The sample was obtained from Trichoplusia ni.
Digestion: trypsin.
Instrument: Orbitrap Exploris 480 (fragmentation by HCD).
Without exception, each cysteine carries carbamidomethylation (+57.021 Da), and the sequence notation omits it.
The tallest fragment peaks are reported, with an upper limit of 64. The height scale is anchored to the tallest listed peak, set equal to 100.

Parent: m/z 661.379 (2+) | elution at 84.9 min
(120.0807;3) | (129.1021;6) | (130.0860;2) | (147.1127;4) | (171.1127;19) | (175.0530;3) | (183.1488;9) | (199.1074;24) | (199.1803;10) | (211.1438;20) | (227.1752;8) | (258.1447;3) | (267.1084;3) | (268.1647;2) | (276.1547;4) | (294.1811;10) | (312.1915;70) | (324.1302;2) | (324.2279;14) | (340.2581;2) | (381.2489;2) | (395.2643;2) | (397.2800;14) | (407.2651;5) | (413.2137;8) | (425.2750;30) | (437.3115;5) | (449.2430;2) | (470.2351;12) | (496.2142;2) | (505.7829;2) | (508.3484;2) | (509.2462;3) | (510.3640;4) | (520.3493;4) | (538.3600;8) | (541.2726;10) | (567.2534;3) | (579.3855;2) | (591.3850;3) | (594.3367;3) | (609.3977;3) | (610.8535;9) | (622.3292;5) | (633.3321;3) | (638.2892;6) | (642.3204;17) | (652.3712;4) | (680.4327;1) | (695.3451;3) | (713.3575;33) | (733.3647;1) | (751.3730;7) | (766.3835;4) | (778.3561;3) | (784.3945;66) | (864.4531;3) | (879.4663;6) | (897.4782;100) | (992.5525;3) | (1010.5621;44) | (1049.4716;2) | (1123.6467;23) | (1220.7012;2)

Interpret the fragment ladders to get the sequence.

Given a precursor m/z of 661.379 and a charge of 2+, the neutral mass equals 1320.743 Da.

y series | from C-terminus | start H2O + H+ (19.018):
y1 147.1127: +128.0949 = K
y2 276.1547: +129.0420 = E
y3 413.2137: +137.0590 = H
y4 470.2351: +57.0214 = G
y5 541.2726: +71.0375 = A
y6 642.3204: +101.0478 = T
y7 713.3575: +71.0371 = A
y8 784.3945: +71.0370 = A
y9 897.4782: +113.0837 = L/I
y10 1010.5621: +113.0839 = L/I
y11 1123.6467: +113.0846 = L/I
y12 1220.7012: +97.0545 = P
Between the last y ion and the whole peptide (MH+): 101.05 = T

b ions: N-terminus first, starting mass one proton (1.007):
b2 199.1074: +198.1001 = a gap consistent with P + T
b3 312.1915: +113.0841 = L/I
b4 425.2750: +113.0835 = L/I
b5 538.3600: +113.0850 = L/I
b6 609.3977: +71.0377 = A
b7 680.4327: +71.0350 = A

Match: TPLILAATAGHEK, calculated mass 1320.740 Da. The steps do not tell L from I, so the letters chosen there are not shown by the ladders.

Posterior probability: 99%
Peak labels: y1-H2O 129.1021, y1-NH3 130.0860, y1 147.1127, a2 171.1127, PL-CO internal 183.1488, b2 199.1074, LI-CO internal 199.1803, PL internal 211.1438, LI internal 227.1752, y2-H2O 258.1447, HE internal 267.1084, y2 276.1547, b3-H2O 294.1811, b3 312.1915, GHE internal 324.1302, PLI internal 324.2279, LIL internal 340.2581, a4 397.2800, b4-H2O 407.2651, y3 413.2137, b4 425.2750, PLIL internal 437.3115, y9 2+ 449.2430, y4 470.2351, y10 2+ 505.7829, PLILA internal 508.3484, a5 510.3640, b5-H2O 520.3493, b5 538.3600, y5 541.2726, PLILAA internal 579.3855, b6-H2O 591.3850, b6 609.3977, y12 2+ 610.8535, y6 642.3204, p-H2O 2+ 652.3712, b7 680.4327, y7-H2O 695.3451, y7 713.3575, y8-H2O 766.3835, y8 784.3945, y9-H2O 879.4663, y9 897.4782, y10-H2O 992.5525, y10 1010.5621, y11 1123.6467, y12 1220.7012